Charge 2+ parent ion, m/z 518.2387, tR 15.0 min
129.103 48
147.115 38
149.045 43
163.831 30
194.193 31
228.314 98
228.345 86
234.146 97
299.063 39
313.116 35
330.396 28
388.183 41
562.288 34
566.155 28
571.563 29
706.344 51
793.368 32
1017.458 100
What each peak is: 147.12 -> y(1) +K; 234.15 -> y(2) +S; 562.29 -> y(5) +DNV; 706.34 -> y(7) +GS; 793.37 -> y(8) +S; 129.10 -> y(1)-H2O; 388.18 -> y(8)-H2O++; 313.12 -> b(3)-NH3
Putative peptide: QNSGSDNVSK, probability 99%
Modified residues: none | Chemical formula: C39H66N14O19 | Calculated monoisotopic mass: 1034.4629 Da | Share of listed intensity explained: 42% | Backbone bonds with an ion: 5 of 9 | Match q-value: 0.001 | Observed mass: 1034.463 Da | Stretches of unproven order: Q1-N2, G4-S5, D6-V8

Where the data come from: Source species: Kingella kingae PYKK081. The sample: strain: KK03; genotype: wild type; material: purified type IV pili; medium: chocolate agar. The peptides result from digestion with trypsin. Acquired on Orbitrap Exploris 480.